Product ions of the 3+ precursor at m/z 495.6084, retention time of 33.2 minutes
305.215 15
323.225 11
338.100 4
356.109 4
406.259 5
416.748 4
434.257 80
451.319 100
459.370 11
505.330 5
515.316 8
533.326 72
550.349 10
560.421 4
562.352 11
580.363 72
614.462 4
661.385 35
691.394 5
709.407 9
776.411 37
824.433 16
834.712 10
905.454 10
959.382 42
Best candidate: [+304.2071]-EVQDEEK[+304.2071] (confident, 99%)
Chemical formula: C51[13C]14H107N11[15N]4O23
Calculated monoisotopic mass: 1483.8015 Da
Explained intensity: 82%
Backbone bonds with an ion: 6 of 6
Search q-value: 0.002
Protein: NAD(P)H dehydrogenase [quinone] 1 (NQO1, P15559)
Order not shown by the fragments: none
Assigned peaks:
| m/z | ion |
|---|---|
| 451.32 | y1 |
| 434.26 | b1 |
| 533.33 | b2 |
| 580.36 | y2 |
| 776.41 | b4 |
| 661.39 | b3 |
| 824.43 | y4 |
| 305.22 | whole tag |
| 562.35 | y2-H2O |
| 905.45 | b5 |
| 709.41 | y3 |
| 515.32 | b2-H2O |
| 505.33 | a2 |
| 406.26 | a1 |
| 691.39 | y3-H2O |

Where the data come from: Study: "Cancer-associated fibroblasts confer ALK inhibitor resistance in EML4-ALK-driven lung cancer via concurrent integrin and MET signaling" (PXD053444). The sample was taken from Homo sapiens. Recorded for this sample: run type: fraction series; extract: whole proteome (no phospho-enrichment); tmt channels: vehicle (DMSO) or ALK inhibitor (AL1), monoculture or coculture with fibroblasts, 4 replicates each; fraction: 02. Enzyme: trypsin. Analysis was carried out on Q Exactive.